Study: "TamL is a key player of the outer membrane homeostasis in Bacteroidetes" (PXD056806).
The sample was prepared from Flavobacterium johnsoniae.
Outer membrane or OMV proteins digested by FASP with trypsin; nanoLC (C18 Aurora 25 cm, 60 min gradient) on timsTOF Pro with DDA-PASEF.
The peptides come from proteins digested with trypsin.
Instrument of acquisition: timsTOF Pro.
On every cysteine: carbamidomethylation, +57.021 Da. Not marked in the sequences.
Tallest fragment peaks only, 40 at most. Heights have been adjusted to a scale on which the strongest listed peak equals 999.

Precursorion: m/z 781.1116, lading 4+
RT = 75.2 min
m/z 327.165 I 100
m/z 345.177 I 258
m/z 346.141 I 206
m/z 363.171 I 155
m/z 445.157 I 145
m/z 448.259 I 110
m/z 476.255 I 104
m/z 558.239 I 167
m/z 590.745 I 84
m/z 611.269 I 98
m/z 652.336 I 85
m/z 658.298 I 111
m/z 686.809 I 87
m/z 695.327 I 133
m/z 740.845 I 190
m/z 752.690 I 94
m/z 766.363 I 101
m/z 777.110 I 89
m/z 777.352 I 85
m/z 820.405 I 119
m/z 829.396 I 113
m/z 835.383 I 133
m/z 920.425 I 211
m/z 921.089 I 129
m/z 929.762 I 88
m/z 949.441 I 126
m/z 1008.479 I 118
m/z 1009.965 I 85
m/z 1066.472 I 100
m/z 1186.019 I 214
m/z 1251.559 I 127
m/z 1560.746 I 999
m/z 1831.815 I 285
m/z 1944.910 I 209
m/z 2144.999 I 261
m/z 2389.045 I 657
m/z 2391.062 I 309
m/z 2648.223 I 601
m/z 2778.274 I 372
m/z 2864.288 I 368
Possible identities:
1. SGLSQFLDEEALTADHDTLEEYHFEPK (probable, 90%)
Modified residues: none | Formula: C138H201N33O50 | Theoretical neutral mass: 3120.4200 Da | Intensity explained: 40% | Protein: WGR domain protein (Fjoh_4733, A5FAP3) | Location: 489-515 | Neutral mass: 3120.417 Da
Fragment matches:
m/z 327.165 I 100 [b4-H2O]
m/z 345.177 I 258 [b4]
m/z 346.141 I 206 [?]
m/z 363.171 I 155 [?]
m/z 445.157 I 145 [int DEEA]
m/z 448.259 I 110 [?]
m/z 476.255 I 104 [?]
m/z 558.239 I 167 [?]
m/z 590.745 I 84 [?]
m/z 611.269 I 98 [y15+++]
m/z 652.336 I 85 [?]
m/z 658.298 I 111 [?]
m/z 686.809 I 87 [?]
m/z 695.327 I 133 [y11-H2O++]
m/z 740.845 I 190 [?]
m/z 752.690 I 94 [?]
m/z 766.363 I 101 [?]
m/z 777.110 I 89 [?]
m/z 777.352 I 85 [?]
m/z 820.405 I 119 [y6]
m/z 829.396 I 113 [?]
m/z 835.383 I 133 [?]
m/z 920.425 I 211 [?]
m/z 921.089 I 129 [?]
m/z 929.762 I 88 [?]
m/z 949.441 I 126 [y7]
m/z 1008.479 I 118 [y17++]
m/z 1009.965 I 85 [?]
m/z 1066.472 I 100 [?]
m/z 1186.019 I 214 [y20-H2O++]
m/z 1251.559 I 127 [y21++]
m/z 1560.746 I 999 [?]
m/z 1831.815 I 285 [y15]
m/z 1944.910 I 209 [y16]
m/z 2144.999 I 261 [y18]
m/z 2389.045 I 657 [y20]
m/z 2391.062 I 309 [?]
m/z 2648.223 I 601 [?]
m/z 2778.274 I 372 [?]
m/z 2864.288 I 368 [y24]